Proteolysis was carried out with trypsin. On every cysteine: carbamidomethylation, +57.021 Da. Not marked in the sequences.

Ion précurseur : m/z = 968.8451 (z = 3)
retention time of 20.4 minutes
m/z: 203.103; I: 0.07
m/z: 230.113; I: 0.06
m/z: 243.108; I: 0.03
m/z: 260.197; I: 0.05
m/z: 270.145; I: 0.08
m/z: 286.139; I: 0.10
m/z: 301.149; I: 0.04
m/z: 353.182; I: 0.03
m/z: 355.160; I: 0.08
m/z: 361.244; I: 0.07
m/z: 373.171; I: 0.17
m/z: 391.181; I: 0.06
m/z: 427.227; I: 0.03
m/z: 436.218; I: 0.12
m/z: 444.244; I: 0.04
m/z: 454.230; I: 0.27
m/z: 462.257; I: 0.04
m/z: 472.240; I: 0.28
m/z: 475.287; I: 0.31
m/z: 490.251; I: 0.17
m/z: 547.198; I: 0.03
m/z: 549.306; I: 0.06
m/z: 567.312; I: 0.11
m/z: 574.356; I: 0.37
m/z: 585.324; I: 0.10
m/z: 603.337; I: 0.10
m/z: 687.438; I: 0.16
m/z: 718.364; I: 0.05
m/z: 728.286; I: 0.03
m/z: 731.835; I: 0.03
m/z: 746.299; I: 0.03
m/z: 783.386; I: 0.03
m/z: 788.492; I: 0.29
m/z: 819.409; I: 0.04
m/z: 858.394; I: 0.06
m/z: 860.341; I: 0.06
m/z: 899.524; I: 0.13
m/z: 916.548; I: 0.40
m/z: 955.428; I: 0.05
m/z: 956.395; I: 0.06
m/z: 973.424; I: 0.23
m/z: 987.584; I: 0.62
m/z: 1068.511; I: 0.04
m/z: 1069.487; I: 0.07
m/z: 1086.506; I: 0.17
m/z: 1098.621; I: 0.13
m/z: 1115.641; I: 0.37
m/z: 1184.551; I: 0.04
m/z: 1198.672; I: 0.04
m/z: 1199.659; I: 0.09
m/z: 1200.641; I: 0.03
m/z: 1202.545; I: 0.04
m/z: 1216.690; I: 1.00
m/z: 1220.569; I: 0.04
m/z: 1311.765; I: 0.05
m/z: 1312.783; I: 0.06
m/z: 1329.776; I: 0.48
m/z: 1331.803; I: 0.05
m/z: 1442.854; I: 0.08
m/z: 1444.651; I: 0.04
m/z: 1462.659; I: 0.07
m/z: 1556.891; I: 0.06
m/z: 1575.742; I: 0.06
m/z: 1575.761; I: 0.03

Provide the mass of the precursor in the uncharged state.
Subtract 1.00728 from the m/z and multiply the result by 3: 2903.513 Da.

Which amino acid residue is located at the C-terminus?
It is lysine (K).

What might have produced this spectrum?
1. TTTSVIDTTNDAQNLLTQAQTIVNTLK [high, 99%]

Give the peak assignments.
b2 at 203.103, int. TQ at 230.113, int. QN at 243.108, y2 at 260.197, b3-18 at 286.139, int. TQA at 301.149, y3 at 361.244, b4-18 at 373.171, b4 at 391.181, int. AQNL at 427.227, a5 at 462.257, b5-18 at 472.240, y4 at 475.287, b5 at 490.251, y5 at 574.356, b6-18 at 585.324, b6 at 603.337, y6 at 687.438, b7 at 718.364, y7 at 788.492, b8 at 819.409, y8-17 at 899.524, y8 at 916.548, y9 at 987.584, y10-17 at 1098.621, y10 at 1115.641, y11-18 at 1198.672, y11-17 at 1199.659, b12-18 at 1202.545, y11 at 1216.690, b12 at 1220.569, y12-18 at 1311.765, y12 at 1329.776, y13 at 1442.854, b14-18 at 1444.651, b14 at 1462.659, y14 at 1556.891, b15 at 1575.742

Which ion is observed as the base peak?
Peak at m/z 1216.690, assigned y11: the last 11 residues (TQAQTIVNTLK), charge 1+.

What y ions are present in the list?
y2, y3, y4, y5, y6, y7, y8, y9, y10, y11, y12, y13 and y14.

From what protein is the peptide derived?
HopQ (hopQ, Q3KRW3, Helicobacter pylori), residues 230 to 256 (shared; other genes: 18).

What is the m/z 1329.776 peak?
m/z 1329.776 is identified as y12, representing the last 12 residues (LTQAQTIVNTLK), charge 1+.